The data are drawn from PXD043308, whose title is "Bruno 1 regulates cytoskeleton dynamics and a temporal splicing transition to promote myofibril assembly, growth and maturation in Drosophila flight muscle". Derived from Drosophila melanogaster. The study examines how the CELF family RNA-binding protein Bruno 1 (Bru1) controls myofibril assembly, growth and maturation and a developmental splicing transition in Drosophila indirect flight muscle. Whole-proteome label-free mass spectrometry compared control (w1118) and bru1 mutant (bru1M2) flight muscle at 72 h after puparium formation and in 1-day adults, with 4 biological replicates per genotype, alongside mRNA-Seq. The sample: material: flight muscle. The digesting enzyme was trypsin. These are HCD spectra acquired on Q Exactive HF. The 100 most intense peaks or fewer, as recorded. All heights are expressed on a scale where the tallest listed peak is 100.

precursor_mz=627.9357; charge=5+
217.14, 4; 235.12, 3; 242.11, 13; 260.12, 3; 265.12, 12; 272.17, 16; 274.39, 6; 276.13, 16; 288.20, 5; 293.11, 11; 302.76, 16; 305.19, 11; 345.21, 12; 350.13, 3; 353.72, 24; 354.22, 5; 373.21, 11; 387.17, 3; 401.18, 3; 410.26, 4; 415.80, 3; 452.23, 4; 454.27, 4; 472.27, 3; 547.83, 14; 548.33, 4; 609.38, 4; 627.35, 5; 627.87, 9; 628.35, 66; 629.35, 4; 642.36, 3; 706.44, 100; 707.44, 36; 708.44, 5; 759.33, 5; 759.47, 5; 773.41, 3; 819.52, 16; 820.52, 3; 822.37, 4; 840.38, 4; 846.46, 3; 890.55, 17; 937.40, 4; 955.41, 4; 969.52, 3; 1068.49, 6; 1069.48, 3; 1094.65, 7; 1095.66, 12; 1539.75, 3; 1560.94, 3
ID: TTGIVLDSGDGVSHTVPIYEGFALPHAILR (probable)
Chemical formula: C142H223N37O43; Calculated monoisotopic mass: 3134.6400 Da; Cleavages seen: 9 of 29; Protein: Actin, indirect flight muscle (Act88F, P83967); Protein positions: 149-178; Protein's organism: Drosophila melanogaster; Observed mass: 3134.642 Da
Interpreted peaks:
ion	m/z
internal PH	235.12
b3-H2O	242.11
b3	260.12
internal YE-CO	265.12
internal GFA	276.13
y2	288.20
internal YE	293.11
y5++	305.19
y6-NH3++	345.21
internal YEG	350.13
y6++	353.72
y6++ 13C	354.22
b4	373.21
y7++	410.26
b5-H2O	454.27
y10++	547.83
y10++ 13C	548.33
y5	609.38
y6	706.44
y6 13C	707.44
y6 13C2	708.44
y7	819.52
y7 13C	820.52
y8	890.55
y10	1094.65
b16	1539.75